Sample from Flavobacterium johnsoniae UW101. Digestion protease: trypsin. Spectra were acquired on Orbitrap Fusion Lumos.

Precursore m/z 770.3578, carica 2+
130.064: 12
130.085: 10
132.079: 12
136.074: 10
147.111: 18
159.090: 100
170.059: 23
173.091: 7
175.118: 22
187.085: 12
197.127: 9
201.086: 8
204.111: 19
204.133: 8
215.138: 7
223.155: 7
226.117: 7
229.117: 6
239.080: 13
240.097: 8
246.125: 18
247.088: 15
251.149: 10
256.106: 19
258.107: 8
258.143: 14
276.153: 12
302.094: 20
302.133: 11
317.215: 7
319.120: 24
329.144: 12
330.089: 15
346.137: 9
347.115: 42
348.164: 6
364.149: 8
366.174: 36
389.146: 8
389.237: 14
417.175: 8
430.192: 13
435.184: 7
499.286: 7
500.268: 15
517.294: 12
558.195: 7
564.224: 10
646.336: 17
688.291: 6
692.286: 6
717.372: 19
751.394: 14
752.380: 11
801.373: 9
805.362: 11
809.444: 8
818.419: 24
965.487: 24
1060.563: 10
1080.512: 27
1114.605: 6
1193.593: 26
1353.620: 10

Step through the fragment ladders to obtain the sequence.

The precursor at m/z 770.3578, charge 2+, has a neutral mass of 1538.701 Da.

The y ladder begins at 19.018 (water plus a proton) and is read from the C-terminus:
y1 147.111: +128.093 = K
y2 276.153: +129.042 = E
y3 389.237: +113.084 = L/I
y4 517.294: +128.057 = Q
y5 646.336: +129.042 = E
y6 717.372: +71.036 = A
y7 818.419: +101.047 = T
y8 965.487: +147.068 = F
y9 1080.512: +115.025 = D
y10 1193.593: +113.081 = L/I
y11 1353.620: +160.027 = C(+57.02)
Beyond the last y ion, up to the whole peptide (MH+): 186.09 = W

Peptide matched to the spectrum: WC(cam)IDFTAEQIEK, computed mass 1538.708 Da. The ladders do not distinguish L from I.

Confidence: 99%
Interpreted peaks: 147.111 y1, 276.153 y2, 389.237 y3, 517.294 y4, 646.336 y5, 717.372 y6, 818.419 y7, 965.487 y8, 1080.512 y9, 1193.593 y10, 1353.620 y11, 347.115 b2, 130.085 y1-NH3, 258.143 y2-H2O, 499.286 y4-H2O, 500.268 y4-NH3, 319.120 a2, 173.091 int(TA), 201.086 int(AE), 229.117 int(ID), 240.097 int(EQ-H2O), 258.107 int(EQ), 302.133 int(TAE), 329.144 int(AEQ), 346.137 int(DFT-H2O), 364.149 int(DFT), 389.146 int(C(cam)ID), 430.192 int(TAEQ), 435.184 int(DFTA), 159.090 imm(W)